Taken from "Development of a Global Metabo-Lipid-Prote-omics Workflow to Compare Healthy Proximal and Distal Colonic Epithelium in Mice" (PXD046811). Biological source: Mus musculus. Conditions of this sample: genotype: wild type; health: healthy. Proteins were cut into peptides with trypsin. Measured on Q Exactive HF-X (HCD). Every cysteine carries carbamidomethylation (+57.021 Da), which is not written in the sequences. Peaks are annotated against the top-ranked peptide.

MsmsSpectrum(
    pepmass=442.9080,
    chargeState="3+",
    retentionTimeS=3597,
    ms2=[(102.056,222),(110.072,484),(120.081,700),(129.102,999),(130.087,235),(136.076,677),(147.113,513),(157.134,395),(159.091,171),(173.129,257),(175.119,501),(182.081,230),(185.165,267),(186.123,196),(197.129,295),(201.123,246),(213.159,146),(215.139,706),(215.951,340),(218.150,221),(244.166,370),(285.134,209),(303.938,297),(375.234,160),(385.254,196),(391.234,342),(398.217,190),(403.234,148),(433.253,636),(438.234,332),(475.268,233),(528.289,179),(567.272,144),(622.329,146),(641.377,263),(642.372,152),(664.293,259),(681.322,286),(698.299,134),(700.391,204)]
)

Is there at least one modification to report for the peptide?
No modification to report.

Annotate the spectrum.
y1 = 147.11, y2 = 218.15, y4 = 438.23, y5 = 567.27, y6 = 681.32, b2 = 186.12, y1-H2O = 129.10, y1-NH3 = 130.09, y2-NH3 = 201.12, y6-NH3 = 664.29, imm E = 102.06, imm F = 120.08, imm Y = 136.08

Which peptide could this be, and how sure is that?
{"GKIFSLNEGYAK": 0.99}

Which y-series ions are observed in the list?
y1, y2, y4, y5 and y6.

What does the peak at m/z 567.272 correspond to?
m/z 567.272 = y5; the last 5 residues (EGYAK), charge 1+.

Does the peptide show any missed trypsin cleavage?
missed=1; after K2.

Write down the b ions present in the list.
b2.